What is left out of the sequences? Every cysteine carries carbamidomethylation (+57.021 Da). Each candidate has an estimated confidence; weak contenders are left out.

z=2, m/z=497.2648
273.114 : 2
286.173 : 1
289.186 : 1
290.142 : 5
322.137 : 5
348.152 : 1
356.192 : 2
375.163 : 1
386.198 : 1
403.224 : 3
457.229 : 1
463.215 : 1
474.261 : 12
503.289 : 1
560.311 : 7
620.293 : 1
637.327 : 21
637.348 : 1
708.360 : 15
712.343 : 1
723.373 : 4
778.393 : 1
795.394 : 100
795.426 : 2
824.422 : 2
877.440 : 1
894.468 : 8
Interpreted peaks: y2 at 290.142; y3 at 403.224; y4 at 474.261; y5 at 637.327; y6 at 708.360; y7 at 795.394; y8 at 894.468; b3 at 286.173; y2-17 at 273.114; y3-17 at 386.198; y4-17 at 457.229; y5-17 at 620.293; y8-17 at 877.440; internal SAY at 322.137; internal YALD at 463.215
Potential peptides: {"VVSAYALDR": "confident"}
PTMs: none
Chemical formula: C44H72N12O14
Bonds covered: 7 of 8
Neutral mass: 992.515 Da
Residues the ladder does not order: D8-R9
Looks chimeric with: GLTYGGSLAR (2+), giving y5 at 503.289; y6 at 560.311; y7 at 723.373; y8 at 824.422

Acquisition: Protein digestion was performed with trypsin.